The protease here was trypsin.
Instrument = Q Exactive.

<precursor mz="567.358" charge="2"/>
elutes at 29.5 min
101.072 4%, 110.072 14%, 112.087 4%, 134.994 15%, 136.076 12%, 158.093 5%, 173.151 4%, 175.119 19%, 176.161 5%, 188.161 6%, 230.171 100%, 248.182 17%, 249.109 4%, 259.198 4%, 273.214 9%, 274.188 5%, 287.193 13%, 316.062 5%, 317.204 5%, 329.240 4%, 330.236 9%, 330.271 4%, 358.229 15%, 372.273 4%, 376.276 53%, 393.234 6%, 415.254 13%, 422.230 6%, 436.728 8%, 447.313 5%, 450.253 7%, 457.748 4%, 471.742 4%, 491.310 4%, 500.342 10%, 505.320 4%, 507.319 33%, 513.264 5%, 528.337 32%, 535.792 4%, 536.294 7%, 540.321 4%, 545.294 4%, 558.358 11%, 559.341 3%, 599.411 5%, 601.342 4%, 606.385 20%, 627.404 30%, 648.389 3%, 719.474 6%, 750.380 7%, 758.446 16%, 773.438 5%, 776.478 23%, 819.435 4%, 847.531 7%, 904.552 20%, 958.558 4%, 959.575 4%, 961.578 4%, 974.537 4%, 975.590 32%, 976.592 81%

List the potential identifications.
[TMT6plex]-GAGLVMK[TMT6plex]
Probability correct: 99%

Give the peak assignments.
230.171 cleaved tag, 376.276 y1+, 507.319 y2+, 528.337 b4+, 627.404 b5+, 606.385 y3+, 758.446 b6+, 358.229 b2+, 415.254 b3+, 287.193 b1+, 558.358 p-H2O++, 500.342 a4+, 330.236 a2+, 847.531 y6+, 719.474 y4+, 599.411 a5+, 259.198 a1+

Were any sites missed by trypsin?
Missed sites: 0.

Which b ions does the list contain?
b1, b2, b3, b4, b5 and b6.

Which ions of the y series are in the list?
y1, y2, y3, y4 and y6.

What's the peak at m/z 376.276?
At m/z 376.276: y1+, corresponding to the last residue (K), charge 1+.